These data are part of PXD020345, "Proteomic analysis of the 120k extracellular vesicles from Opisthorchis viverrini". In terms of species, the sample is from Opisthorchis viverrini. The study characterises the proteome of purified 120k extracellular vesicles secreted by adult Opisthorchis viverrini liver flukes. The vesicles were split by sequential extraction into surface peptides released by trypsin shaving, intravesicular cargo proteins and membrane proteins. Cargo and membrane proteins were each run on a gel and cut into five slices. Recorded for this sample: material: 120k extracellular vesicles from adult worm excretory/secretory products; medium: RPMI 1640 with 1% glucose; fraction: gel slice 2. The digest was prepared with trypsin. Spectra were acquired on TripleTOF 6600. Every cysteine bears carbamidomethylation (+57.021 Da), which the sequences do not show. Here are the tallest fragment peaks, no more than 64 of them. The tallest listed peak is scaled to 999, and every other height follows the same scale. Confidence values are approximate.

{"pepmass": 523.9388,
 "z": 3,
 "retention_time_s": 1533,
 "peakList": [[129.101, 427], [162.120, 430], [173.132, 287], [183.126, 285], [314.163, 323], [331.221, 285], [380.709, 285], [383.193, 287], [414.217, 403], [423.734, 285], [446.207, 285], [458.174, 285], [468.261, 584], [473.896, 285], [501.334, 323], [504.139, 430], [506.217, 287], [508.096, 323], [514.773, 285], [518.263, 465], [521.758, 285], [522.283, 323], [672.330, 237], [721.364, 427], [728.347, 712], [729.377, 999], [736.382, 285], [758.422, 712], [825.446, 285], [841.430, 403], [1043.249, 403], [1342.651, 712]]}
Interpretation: KVDSVAELMEHVGR
Estimated confidence: fairly confident
Mods: none; Formula: C66H112N20O22S; Precursor mass error: -2.2 ppm; Backbone bonds with an ion: 5 of 13; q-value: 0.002; Source protein: Amidase (X801_01504, A0A1S8X833); Protein positions: 411-424; Protein's organism: Opisthorchis viverrini
Labelled peaks: {"b(7)": 729.38, "y(6)": 728.35, "y(12)": 1342.65, "y(4)": 468.26, "prec-NH3³⁺": 518.26, "y(13)²⁺": 721.36, "y(7)": 841.43, "b(8)-NH3": 825.45}